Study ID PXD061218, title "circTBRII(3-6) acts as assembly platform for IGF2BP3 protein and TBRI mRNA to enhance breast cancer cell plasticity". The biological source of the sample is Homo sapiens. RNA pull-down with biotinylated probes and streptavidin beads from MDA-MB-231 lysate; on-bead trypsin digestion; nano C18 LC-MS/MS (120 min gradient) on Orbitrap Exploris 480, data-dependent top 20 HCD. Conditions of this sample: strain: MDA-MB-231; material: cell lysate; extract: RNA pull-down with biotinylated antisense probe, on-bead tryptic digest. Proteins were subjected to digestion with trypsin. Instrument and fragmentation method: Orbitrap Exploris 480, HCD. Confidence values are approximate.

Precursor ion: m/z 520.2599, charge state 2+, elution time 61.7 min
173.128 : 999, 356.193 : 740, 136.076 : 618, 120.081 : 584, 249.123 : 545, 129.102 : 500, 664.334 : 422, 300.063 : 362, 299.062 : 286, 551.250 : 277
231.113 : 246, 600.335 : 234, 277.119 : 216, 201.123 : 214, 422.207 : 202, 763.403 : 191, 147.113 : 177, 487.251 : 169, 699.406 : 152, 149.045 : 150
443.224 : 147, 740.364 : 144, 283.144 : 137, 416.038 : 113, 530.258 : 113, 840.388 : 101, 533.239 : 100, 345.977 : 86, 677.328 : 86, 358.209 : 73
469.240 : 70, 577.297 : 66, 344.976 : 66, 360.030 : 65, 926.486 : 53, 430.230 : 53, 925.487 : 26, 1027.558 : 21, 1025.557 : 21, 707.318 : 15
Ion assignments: 147.113 [y1+], 422.207 [y3+], 551.250 [y4+], 664.334 [y5+], 763.403 [y6+], 277.119 [b2+], 129.102 [y1-H2O+], 358.209 [y3-CH4SO+], 487.251 [y4-CH4SO+], 533.239 [y4-H2O+], 600.335 [y5-CH4SO+], 699.406 [y6-CH4SO+], 249.123 [a2+], 120.081 [Imm-F]
Likeliest peptide: EFVLEM(ox)QK - confident
Modifications: oxidation on M6; Molecular formula: C46H74N10O15S; Calculated mass: 1038.5056 Da; Matched intensity: 43%; Bond coverage: 5 of 7; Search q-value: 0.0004; Protein: Peroxidasin homolog (PXDN, Q92626); Location: 1387-1394; Species: Homo sapiens